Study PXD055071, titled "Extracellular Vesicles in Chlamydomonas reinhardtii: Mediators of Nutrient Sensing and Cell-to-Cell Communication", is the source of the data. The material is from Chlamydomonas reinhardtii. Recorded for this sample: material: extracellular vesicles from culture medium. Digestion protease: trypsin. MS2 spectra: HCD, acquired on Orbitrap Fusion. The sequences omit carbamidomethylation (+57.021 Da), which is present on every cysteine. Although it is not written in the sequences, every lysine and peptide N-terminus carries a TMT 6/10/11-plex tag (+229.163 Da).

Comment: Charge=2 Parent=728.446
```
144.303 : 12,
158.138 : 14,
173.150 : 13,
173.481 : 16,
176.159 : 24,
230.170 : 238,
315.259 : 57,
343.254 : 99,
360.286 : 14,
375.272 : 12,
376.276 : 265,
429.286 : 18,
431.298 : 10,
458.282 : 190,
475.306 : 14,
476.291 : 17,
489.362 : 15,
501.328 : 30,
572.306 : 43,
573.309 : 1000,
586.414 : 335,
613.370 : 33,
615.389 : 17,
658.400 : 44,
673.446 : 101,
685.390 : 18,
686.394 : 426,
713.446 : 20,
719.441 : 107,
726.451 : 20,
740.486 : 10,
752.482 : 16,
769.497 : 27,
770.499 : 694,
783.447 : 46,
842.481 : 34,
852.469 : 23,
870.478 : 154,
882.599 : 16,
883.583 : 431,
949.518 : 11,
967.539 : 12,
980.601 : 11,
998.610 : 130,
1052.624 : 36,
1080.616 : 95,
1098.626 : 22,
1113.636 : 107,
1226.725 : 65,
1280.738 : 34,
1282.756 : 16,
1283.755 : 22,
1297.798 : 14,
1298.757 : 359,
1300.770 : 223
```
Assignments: 376.276 -> y1, 489.362 -> y2, 586.414 -> y3, 673.446 -> y4, 770.499 -> y5, 883.583 -> y6, 998.610 -> y7, 1113.636 -> y8, 343.254 -> b1, 458.282 -> b2, 573.309 -> b3, 686.394 -> b4, 783.447 -> b5, 870.478 -> b6, 967.539 -> b7, 1080.616 -> b8, 752.482 -> y5-H2O, 980.601 -> y7-H2O, 852.469 -> b6-H2O, 949.518 -> b7-H2O, 315.259 -> a1, 658.400 -> a4, 842.481 -> a6, 1052.624 -> a8, 719.441 -> p-H2O^2, 230.170 -> whole tag
Matches:
* LN[Deamidated]DLPSPIK - confident, 99%
PTMs: deamidation on N2
Calculated mass: 1454.8750 Da
Explained intensity: 80%
Bond coverage: 8 of 8
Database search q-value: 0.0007
Protein: Hydroxyproline-rich cell wall protein (CHLRE_16g693500v5, A0A2K3CSG2)
Position in protein: 154-162
Protein's organism: Chlamydomonas reinhardtii
Precursor neutral mass: 1454.877 Da
Order taken from the database: none